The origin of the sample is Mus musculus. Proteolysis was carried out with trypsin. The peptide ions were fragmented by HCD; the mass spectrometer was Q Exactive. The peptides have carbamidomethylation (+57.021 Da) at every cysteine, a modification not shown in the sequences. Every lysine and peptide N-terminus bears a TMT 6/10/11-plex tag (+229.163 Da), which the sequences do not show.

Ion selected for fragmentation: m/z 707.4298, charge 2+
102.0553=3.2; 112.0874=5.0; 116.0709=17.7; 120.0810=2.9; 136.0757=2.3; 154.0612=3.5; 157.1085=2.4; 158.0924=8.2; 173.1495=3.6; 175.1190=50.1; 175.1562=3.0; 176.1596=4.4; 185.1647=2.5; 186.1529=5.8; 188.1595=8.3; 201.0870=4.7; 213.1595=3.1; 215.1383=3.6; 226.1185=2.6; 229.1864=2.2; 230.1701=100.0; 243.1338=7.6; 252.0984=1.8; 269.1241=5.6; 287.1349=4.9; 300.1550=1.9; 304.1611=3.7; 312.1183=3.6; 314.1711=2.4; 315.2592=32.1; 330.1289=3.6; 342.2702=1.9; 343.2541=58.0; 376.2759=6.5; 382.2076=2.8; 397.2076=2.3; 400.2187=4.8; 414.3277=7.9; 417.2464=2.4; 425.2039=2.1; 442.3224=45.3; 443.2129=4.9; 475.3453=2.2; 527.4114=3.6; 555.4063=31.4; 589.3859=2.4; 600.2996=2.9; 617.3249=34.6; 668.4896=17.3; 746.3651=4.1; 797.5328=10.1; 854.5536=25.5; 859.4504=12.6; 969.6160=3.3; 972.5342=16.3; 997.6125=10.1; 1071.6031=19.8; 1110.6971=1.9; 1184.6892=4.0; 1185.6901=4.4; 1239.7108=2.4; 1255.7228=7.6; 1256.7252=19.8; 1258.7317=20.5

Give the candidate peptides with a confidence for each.
LVILEGE[Methyl]LER
Chance of being right: 0.90
Close rivals: nothing close

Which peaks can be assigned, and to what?
175.1190: y1; 304.1611: y2; 417.2464: y3; 617.3249: y5; 746.3651: y6; 859.4504: y7; 972.5342: y8; 1071.6031: y9; 343.2541: b1; 442.3224: b2; 555.4063: b3; 668.4896: b4; 797.5328: b5; 854.5536: b6; 997.6125: b7; 1110.6971: b8; 157.1085: y1-H2O; 158.0924: y1-NH3; 287.1349: y2-NH3; 400.2187: y3-NH3; 600.2996: y5-NH3; 315.2592: a1; 414.3277: a2; 527.4114: a3; 969.6160: a7; 185.1647: int. VI-CO; 201.0870: int. GE[Methyl]; 213.1595: int. VI; 215.1383: int. LE-CO; 243.1338: int. LE; 300.1550: int. LEG; 312.1183: int. EGE[Methyl]-H2O; 314.1711: int. GE[Methyl]L; 330.1289: int. EGE[Methyl]; 443.2129: int. LEGE[Methyl]; 102.0553: E immonium; 112.0874: R-NH3 immonium; 230.1701: whole tag

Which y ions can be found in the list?
y1, y2, y3, y5, y6, y7, y8 and y9.

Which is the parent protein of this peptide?
Tropomyosin beta chain (Tpm2, P58774), residues 169 to 178.

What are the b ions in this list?
b1, b2, b3, b4, b5, b6, b7 and b8.